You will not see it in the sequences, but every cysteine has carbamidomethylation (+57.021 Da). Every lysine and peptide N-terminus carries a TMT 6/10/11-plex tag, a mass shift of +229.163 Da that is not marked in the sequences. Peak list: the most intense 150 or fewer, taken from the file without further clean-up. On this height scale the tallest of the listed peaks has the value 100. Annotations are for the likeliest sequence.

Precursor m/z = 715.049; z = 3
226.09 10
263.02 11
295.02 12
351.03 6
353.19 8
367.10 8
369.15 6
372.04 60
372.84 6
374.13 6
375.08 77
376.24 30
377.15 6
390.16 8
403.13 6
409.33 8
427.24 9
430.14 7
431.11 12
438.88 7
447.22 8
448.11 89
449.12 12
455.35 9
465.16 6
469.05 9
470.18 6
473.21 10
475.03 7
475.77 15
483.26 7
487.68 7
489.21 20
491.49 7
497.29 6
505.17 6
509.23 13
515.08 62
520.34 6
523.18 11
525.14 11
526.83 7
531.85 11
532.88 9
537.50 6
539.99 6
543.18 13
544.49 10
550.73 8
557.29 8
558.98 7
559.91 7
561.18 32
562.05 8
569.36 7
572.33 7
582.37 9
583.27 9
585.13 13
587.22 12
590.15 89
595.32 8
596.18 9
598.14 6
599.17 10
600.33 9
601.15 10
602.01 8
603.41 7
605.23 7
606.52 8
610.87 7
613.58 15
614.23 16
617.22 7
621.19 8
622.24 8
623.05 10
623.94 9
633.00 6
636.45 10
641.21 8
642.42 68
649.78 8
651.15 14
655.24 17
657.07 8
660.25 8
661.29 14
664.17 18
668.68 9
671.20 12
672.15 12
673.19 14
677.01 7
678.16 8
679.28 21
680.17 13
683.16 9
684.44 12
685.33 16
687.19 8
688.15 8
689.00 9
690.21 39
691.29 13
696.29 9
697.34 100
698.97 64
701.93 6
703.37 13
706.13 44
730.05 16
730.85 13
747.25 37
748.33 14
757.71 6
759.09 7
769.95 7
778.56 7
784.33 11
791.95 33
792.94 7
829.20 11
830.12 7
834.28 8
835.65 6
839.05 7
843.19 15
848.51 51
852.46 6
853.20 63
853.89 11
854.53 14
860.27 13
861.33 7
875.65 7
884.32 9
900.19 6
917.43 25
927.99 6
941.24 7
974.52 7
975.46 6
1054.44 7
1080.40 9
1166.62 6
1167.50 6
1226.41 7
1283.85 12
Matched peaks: 351.03 (y(3)+) | 430.14 (y(4)-H2O+) | 431.11 (y(4)-NH3+) | 448.11 (y(4)+) | 449.12 (y(4)+ M+1) | 543.18 (y(5)-H2O+) | 561.18 (y(5)+) | 562.05 (y(5)+ M+1) | 614.23 (b(8)++) | 642.42 (b(9)++) | 673.19 (y(6)-NH3+) | 690.21 (y(6)+) | 691.29 (y(6)+ M+1) | 698.97 (b(10)++) | 747.25 (y(7)+) | 748.33 (y(7)+ M+1) | 791.95 (b(12)++) | 848.51 (b(13)++) | 860.27 (y(8)+) | 861.33 (y(8)+ M+1) | 917.43 (y(9)+) | 1080.40 (y(10)+)
Likeliest peptide: SPYLYPLYGLGELPQGF (99%)
PTMs: only the fixed ones
Elemental formula: C102[13C]4H152N19[15N]O27
Intensity explained: 27%
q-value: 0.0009
Neutral mass: 2142.125 Da
Specificity: one end was not made by the enzyme

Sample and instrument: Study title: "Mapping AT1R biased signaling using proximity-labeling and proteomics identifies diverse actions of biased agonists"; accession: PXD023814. The sample was prepared from Homo sapiens. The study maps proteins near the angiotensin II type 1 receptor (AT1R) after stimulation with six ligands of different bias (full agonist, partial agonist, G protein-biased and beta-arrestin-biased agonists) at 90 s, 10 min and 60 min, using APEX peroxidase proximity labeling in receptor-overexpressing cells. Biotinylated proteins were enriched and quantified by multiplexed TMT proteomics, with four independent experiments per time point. The proteins were cleaved with trypsin. Fragmentation: CID. Fragment masses are of low resolution, good to about 0.5 m/z.